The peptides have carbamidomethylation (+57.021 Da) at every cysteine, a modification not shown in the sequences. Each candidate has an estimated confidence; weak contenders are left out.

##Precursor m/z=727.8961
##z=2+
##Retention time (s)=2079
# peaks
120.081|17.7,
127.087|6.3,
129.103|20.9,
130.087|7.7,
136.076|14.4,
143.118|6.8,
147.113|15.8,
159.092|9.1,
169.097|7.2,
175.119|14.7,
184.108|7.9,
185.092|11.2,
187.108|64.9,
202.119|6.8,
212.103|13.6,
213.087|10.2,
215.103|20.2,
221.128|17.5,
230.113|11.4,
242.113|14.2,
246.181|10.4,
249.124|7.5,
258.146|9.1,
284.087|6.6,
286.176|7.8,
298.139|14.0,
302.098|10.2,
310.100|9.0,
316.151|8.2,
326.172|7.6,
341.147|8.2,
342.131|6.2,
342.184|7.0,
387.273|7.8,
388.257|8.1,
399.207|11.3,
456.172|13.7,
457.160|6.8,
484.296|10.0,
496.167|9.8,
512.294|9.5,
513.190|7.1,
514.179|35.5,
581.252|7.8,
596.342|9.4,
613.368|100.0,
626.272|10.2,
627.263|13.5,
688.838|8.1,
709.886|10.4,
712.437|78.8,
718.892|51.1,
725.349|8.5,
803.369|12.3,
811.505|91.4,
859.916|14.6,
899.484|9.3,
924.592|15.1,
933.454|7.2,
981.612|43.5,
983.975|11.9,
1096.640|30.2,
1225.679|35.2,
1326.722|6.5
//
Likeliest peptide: QTEDGLVVPEVLR 0.99
Formula: C63H107N17O22 | Calculated monoisotopic mass: 1453.7777 Da | Precursor mass error: -0.0 ppm | Bonds covered: 10 of 12 | Source protein: Serine--tRNA ligase, cytoplasmic (SES1, P07284) | Measured neutral mass: 1453.778 Da | Order not shown by the fragments: P9-E10, V11-L12
What each peak is: 175.119 = y1 | 387.273 = y3 | 613.368 = y5 | 712.437 = y6 | 811.505 = y7 | 924.592 = y8 | 981.612 = y9 | 1096.640 = y10 | 1225.679 = y11 | 1326.722 = y12 | 230.113 = b2 | 596.342 = y5-NH3 | 212.103 = b2-H2O | 213.087 = b2-NH3 | 341.147 = b3-H2O | 342.131 = b3-NH3 | 456.172 = b4-H2O | 457.160 = b4-NH3 | 513.190 = b5-H2O | 514.179 = b5-NH3 | 626.272 = b6-H2O | 627.263 = b6-NH3 | 725.349 = b7-H2O | 202.119 = a2 | 718.892 = precursor-H2O 2+ | 284.087 = internal EDG-H2O | 302.098 = internal EDG | 326.172 = internal VPE

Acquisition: This one is from Saccharomyces cerevisiae. The sample: material: affinity-purified protein complexes from cell lysate; medium: YPD rich medium; time: grown to OD600 1.0; extract: anti-FLAG or IgG bead affinity purification, on-bead trypsin digest. Proteolysis: trypsin. Spectra were recorded on Q Exactive HF using HCD fragmentation.